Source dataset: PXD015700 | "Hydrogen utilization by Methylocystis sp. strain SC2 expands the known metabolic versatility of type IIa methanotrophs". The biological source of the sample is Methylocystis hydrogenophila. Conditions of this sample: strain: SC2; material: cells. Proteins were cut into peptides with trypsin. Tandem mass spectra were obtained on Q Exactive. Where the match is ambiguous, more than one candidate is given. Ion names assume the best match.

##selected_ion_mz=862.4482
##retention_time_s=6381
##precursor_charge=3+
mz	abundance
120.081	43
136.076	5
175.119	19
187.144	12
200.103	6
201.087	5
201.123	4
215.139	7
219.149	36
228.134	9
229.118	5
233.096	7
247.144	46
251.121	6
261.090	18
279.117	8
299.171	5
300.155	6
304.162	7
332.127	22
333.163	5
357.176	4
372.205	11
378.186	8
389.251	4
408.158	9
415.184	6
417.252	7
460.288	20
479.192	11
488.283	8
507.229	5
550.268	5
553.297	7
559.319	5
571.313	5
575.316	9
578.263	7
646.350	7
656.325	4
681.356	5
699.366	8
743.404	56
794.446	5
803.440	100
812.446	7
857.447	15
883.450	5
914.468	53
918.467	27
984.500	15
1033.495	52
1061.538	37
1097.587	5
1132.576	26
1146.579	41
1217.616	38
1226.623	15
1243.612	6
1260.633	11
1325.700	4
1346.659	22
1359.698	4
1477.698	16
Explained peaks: 175.119 [y1], 389.251 [y3], 460.288 [y4], 575.316 [y5], 646.350 [y6], 743.404 [y7], 372.205 [y7++], 857.447 [y8], 914.468 [y9], 1061.538 [y10], 1132.576 [y11], 1260.633 [y12], 1359.698 [y13], 215.139 [b2], 571.313 [b6], 699.366 [b7], 812.446 [b8], 984.500 [b10], 1097.587 [b11], 1226.623 [b12], 1325.700 [b13], 1243.612 [y12-NH3], 553.297 [b6-H2O], 681.356 [b7-H2O], 794.446 [b8-H2O], 187.144 [a2], 200.103 [int(QA)], 201.123 [int(DI-CO)], 228.134 [int(VQ)], 229.118 [int(DI)], 299.171 [int(GLQ)], 300.155 [int(LGE)], 357.176 [int(EVQ)], 415.184 [int(GDIE)], 120.081 [immonium F]
Putative peptide: TLGEGLQLGDIEVQAFGNPADATLR - 99%
PTMs: none; Calculated monoisotopic mass: 2584.3133 Da; Matched intensity: 46%; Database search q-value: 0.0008; From protein: Protein-export membrane protein SecF (secF, A0A3G8M5W3); Neutral mass: 2584.323 Da